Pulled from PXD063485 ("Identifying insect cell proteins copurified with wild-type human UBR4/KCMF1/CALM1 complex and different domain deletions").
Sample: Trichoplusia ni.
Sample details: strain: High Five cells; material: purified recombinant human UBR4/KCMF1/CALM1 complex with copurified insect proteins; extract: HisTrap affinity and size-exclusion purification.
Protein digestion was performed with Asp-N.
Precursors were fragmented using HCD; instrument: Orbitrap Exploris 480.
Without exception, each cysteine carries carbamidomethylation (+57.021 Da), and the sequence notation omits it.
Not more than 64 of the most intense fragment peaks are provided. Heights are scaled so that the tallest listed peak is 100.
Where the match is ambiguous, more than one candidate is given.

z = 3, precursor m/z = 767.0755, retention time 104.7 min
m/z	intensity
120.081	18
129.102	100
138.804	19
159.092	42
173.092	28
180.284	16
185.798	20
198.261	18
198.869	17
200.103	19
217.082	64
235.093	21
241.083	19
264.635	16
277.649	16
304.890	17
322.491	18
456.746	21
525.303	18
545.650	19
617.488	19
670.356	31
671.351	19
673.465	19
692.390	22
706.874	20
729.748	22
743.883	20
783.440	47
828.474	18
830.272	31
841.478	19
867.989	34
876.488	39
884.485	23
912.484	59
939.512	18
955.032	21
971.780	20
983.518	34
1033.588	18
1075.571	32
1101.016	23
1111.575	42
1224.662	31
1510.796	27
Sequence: DDRVAILEAQLSQAKLIAEES
Reliability: good, 90%
Molecular formula: C98H167N27O36
Monoisotopic mass: 2298.2067 Da
Taxon: Trichoplusia ni
Observed mass: 2298.205 Da
Assignments:
120.081	18	?
129.102	100	?
138.804	19	?
159.092	42	?
173.092	28	?
180.284	16	?
185.798	20	?
198.261	18	?
198.869	17	?
200.103	19	?
217.082	64	y2-H2O
235.093	21	y2
241.083	19	?
264.635	16	?
277.649	16	?
304.890	17	?
322.491	18	?
456.746	21	b8++
525.303	18	?
545.650	19	?
617.488	19	?
670.356	31	b6
671.351	19	?
673.465	19	?
692.390	22	?
706.874	20	?
729.748	22	?
743.883	20	?
783.440	47	b7
828.474	18	?
830.272	31	?
841.478	19	?
867.989	34	?
876.488	39	b16++
884.485	23	a8
912.484	59	b8
939.512	18	?
955.032	21	?
971.780	20	?
983.518	34	b9
1033.588	18	?
1075.571	32	y10
1101.016	23	?
1111.575	42	b10
1224.662	31	b11
1510.796	27	b14